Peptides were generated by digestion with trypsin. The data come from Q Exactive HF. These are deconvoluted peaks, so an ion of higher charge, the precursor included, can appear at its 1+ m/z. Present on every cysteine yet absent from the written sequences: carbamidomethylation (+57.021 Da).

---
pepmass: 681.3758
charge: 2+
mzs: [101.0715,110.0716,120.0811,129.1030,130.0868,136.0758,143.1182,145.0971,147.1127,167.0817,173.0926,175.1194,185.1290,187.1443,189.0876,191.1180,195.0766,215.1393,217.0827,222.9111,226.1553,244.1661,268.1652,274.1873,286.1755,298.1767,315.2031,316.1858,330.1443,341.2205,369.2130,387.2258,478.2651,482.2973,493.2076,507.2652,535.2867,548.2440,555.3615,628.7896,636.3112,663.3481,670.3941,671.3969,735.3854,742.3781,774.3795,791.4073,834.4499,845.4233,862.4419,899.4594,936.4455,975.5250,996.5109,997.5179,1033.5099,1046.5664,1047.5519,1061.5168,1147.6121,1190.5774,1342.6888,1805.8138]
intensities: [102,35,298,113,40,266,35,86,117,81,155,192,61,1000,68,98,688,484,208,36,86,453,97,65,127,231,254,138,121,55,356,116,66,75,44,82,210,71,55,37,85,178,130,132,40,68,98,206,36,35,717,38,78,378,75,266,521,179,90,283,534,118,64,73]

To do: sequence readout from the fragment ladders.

The precursor at m/z 681.3758, charge 2+, has a neutral mass of 1360.737 Da.

The y ladder begins at 19.018 (water plus a proton) and is read from the C-terminus:
y1 147.1127: +128.0949 = K
y2 244.1661: +97.0534 = P
y3 315.2031: +71.0370 = A
y4 478.2651: +163.0620 = Y
y5 535.2867: +57.0216 = G
y6 663.3481: +128.0614 = Q
y7 791.4073: +128.0592 = Q
y8 862.4419: +71.0346 = A
y9 975.5250: +113.0831 = L/I
y10 1046.5664: +71.0414 = A
y11 1147.6121: +101.0457 = T
Interval from the last y ion to the full peptide (MH+): 214.13 = maybe L/I + T; order not shown

Beginning at a proton (1.007), read the b ions from the N-terminus:
b2 215.1393: +214.1320 = maybe L/I + T; order not shown
b3 316.1858: +101.0465 = T
b4 387.2258: +71.0400 = A
b 1047.5519: +660.3261 = a gap of unknown composition
Final b -> MH+ less water: 296.18 = a gap of unknown composition

From these steps alone: <214.1320>TALAQQGYAPK. Read L as L or I.

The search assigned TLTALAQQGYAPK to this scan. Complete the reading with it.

214.1320: TL, 214.132 by calculation
Calculated mass 1360.735 Da; observed 1360.737 Da.

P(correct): 99%
Matched peaks: imm. Q = 101.0715, y1-H2O = 129.1030, y1-NH3 = 130.0868, imm. Y = 136.0758, int TA-CO = 145.0971, y1 = 147.1127, int TA = 173.0926, int AL = 185.1290, a2 = 187.1443, b2 = 215.1393, y2-H2O = 226.1553, y2 = 244.1661, int LTA-H2O = 268.1652, int LTA = 286.1755, b3-H2O = 298.1767, y3 = 315.2031, b3 = 316.1858, b4-H2O = 369.2130, b4 = 387.2258, y4 = 478.2651, b5-H2O = 482.2973, y5 = 535.2867, y6 = 663.3481, y7-NH3 = 774.3795, y7 = 791.4073, y8-NH3 = 845.4233, y8 = 862.4419, y9 = 975.5250, y10 = 1046.5664, b10 = 1047.5519, y11 = 1147.6121